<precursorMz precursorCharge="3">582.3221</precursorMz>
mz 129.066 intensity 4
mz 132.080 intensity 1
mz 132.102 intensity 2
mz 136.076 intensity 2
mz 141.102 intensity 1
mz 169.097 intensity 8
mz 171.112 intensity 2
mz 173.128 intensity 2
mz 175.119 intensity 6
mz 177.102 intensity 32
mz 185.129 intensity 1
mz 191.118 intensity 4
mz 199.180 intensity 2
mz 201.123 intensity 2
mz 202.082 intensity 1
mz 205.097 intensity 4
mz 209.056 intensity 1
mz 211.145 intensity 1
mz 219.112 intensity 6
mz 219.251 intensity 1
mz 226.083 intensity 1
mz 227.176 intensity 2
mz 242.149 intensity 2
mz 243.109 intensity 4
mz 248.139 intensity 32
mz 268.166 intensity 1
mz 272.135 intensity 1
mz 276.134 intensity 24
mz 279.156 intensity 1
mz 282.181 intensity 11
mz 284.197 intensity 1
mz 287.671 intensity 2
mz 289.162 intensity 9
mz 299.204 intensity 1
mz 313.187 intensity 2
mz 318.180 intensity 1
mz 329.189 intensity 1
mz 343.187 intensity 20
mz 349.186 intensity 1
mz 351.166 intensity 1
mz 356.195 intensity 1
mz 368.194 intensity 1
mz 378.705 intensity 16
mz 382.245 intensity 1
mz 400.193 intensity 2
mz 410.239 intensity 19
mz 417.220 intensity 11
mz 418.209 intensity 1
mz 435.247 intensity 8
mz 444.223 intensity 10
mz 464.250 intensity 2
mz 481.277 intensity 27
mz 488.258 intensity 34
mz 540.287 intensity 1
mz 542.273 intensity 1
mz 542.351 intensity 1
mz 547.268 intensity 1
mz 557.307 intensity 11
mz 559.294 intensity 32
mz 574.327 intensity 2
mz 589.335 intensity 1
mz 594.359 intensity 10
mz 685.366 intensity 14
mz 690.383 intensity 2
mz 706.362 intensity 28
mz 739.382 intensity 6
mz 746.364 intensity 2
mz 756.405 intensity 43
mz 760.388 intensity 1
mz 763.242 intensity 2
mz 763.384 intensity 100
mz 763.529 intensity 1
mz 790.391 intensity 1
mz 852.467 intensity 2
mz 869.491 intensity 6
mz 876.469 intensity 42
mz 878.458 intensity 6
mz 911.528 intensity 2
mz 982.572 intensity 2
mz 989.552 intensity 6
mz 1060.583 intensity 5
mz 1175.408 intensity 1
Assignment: [+57.0215]-FAPALQALLGFAAQGGR 75%
Neutral mass: 1743.944 Da
Matched peaks: 175.119 y1+, 289.162 y3+, 417.220 y4+, 488.258 y5+, 559.294 y6+, 706.362 y7+, 763.384 y8+, 876.469 y9+, 989.552 y10+, 1060.583 y11+, 205.097 b1+, 276.134 b2+, 444.223 b4+, 557.307 b5+, 685.366 b6+, 756.405 b7+, 869.491 b8+, 982.572 b9+, 272.135 y3-NH3+, 400.193 y4-NH3+, 542.273 y6-NH3+, 746.364 y8-NH3+, 739.382 b7-NH3+, 852.467 b8-NH3+, 177.102 a1+, 248.139 a2+, 141.102 AP-CO internal, 169.097 AP internal, 171.112 LG internal, 185.129 AL internal, 191.118 FA-CO internal, 199.180 LL-CO internal, 219.112 FA internal, 227.176 LL internal, 242.149 LQ internal, 243.109 QGG internal, 282.181 PAL internal, 284.197 LLG internal, 313.187 ALQ internal, 318.180 LGF internal, 410.239 PALQ internal, 418.209 FAAQ internal, 481.277 PALQA internal, 594.359 PALQAL internal

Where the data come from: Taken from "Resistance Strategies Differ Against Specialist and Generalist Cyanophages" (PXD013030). Sample details: organism: Synechococcus; treatment: cyanophage infection. Peptides were produced with trypsin as the protease. Spectra were recorded on Q Exactive using HCD fragmentation.